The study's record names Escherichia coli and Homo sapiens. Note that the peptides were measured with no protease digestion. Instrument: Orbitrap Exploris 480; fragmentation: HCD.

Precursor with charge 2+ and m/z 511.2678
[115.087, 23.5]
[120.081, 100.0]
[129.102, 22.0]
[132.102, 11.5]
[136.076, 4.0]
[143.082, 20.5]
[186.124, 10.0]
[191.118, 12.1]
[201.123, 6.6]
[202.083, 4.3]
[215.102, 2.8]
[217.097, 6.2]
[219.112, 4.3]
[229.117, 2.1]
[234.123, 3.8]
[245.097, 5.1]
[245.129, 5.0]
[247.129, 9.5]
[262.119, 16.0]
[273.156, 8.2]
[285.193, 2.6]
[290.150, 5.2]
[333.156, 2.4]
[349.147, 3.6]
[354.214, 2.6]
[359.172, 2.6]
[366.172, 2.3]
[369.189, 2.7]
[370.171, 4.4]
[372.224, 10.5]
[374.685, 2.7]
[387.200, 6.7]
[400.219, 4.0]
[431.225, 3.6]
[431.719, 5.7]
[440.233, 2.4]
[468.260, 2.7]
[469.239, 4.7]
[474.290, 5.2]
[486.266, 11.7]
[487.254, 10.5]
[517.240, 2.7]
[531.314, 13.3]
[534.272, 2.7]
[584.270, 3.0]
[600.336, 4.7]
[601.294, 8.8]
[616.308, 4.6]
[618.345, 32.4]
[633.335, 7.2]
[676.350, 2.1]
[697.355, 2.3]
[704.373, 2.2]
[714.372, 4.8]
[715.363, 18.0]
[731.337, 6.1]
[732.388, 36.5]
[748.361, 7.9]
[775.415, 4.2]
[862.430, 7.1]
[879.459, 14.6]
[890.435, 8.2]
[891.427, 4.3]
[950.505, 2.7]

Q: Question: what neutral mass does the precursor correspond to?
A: 1020.521 Da = 2 × (m/z − 1.00728).

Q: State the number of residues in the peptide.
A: The peptide is 10 residues long.

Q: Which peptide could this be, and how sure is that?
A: {"AAFNSGKVDI": 0.99}

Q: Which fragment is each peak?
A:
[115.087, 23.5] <a2>
[120.081, 100.0] <immonium F>
[129.102, 22.0] <?>
[132.102, 11.5] <y1>
[136.076, 4.0] <?>
[143.082, 20.5] <b2>
[186.124, 10.0] <int(GK)>
[191.118, 12.1] <int(AF-CO)>
[201.123, 6.6] <?>
[202.083, 4.3] <int(NS)>
[215.102, 2.8] <int(VD)>
[217.097, 6.2] <?>
[219.112, 4.3] <int(AF)>
[229.117, 2.1] <y2-H2O>
[234.123, 3.8] <int(FN-CO)>
[245.097, 5.1] <?>
[245.129, 5.0] <?>
[247.129, 9.5] <y2>
[262.119, 16.0] <int(FN)>
[273.156, 8.2] <int(SGK)>
[285.193, 2.6] <int(GKV)>
[290.150, 5.2] <b3>
[333.156, 2.4] <int(AFN)>
[349.147, 3.6] <?>
[354.214, 2.6] <?>
[359.172, 2.6] <?>
[366.172, 2.3] <?>
[369.189, 2.7] <?>
[370.171, 4.4] <?>
[372.224, 10.5] <int(SGKV)>
[374.685, 2.7] <?>
[387.200, 6.7] <int(NSGK)>
[400.219, 4.0] <int(GKVD)>
[431.225, 3.6] <y8-H2O 2+>
[431.719, 5.7] <y8-NH3 2+>
[440.233, 2.4] <y8 2+>
[468.260, 2.7] <?>
[469.239, 4.7] <?>
[474.290, 5.2] <y4>
[486.266, 11.7] <?>
[487.254, 10.5] <?>
[517.240, 2.7] <?>
[531.314, 13.3] <y5>
[534.272, 2.7] <?>
[584.270, 3.0] <?>
[600.336, 4.7] <y6-H2O>
[601.294, 8.8] <?>
[616.308, 4.6] <?>
[618.345, 32.4] <y6>
[633.335, 7.2] <?>
[676.350, 2.1] <?>
[697.355, 2.3] <?>
[704.373, 2.2] <?>
[714.372, 4.8] <y7-H2O>
[715.363, 18.0] <y7-NH3>
[731.337, 6.1] <?>
[732.388, 36.5] <y7>
[748.361, 7.9] <?>
[775.415, 4.2] <b8>
[862.430, 7.1] <y8-NH3>
[879.459, 14.6] <y8>
[890.435, 8.2] <b9>
[891.427, 4.3] <?>
[950.505, 2.7] <?>

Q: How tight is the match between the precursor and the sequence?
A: The theoretical value, m/z 511.2693, yields a relative error of -2.9 ppm.

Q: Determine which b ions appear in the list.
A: b2, b3, b8 and b9.

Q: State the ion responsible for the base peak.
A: m/z 120.081 is labelled immonium F, which refers to the immonium ion of phenylalanine.